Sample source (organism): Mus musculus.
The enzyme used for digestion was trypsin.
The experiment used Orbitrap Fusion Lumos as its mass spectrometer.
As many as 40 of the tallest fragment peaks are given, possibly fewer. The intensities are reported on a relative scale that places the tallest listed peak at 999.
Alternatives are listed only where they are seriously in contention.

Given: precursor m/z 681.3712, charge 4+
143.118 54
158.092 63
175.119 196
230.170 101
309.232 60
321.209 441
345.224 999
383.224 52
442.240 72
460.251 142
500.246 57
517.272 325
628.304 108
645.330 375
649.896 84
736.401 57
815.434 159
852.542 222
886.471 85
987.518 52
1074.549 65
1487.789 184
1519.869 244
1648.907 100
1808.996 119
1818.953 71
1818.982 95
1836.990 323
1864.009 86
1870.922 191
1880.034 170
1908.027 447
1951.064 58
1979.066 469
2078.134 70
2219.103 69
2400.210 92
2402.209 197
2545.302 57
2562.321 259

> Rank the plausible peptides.
(tmtpro)-K(tmtpro)DLPREGDESTAAVQGN(deam)GLR
Reliability: 0.99
Other candidates: none found

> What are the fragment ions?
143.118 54 unassigned
158.092 63 y1-NH3
175.119 196 y1
230.170 101 unassigned
309.232 60 unassigned
321.209 441 unassigned
345.224 999 y3
383.224 52 unassigned
442.240 72 y4-H2O
460.251 142 y4
500.246 57 y5-NH3
517.272 325 y5
628.304 108 y6-NH3
645.330 375 y6
649.896 84 unassigned
736.401 57 unassigned
815.434 159 y8
852.542 222 b2
886.471 85 y9
987.518 52 y10
1074.549 65 y11
1487.789 184 unassigned
1519.869 244 b8
1648.907 100 b9
1808.996 119 a11
1818.953 71 unassigned
1818.982 95 b11-H2O
1836.990 323 b11
1864.009 86 unassigned
1870.922 191 y18
1880.034 170 a12
1908.027 447 b12
1951.064 58 a13
1979.066 469 b13
2078.134 70 b14
2219.103 69 unassigned
2400.210 92 unassigned
2402.209 197 unassigned
2545.302 57 unassigned
2562.321 259 unassigned

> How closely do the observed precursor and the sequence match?
Calc. m/z 681.3708, error +0.5 ppm.

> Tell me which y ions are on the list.
y1, y3, y4, y5, y6, y8, y9, y10, y11 and y18.

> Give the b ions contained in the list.
b2, b8, b9, b11, b12, b13 and b14.

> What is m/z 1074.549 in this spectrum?
m/z 1074.549 is labelled y11, which refers to the last 11 residues (STAAVQGNGLR), charge 1+.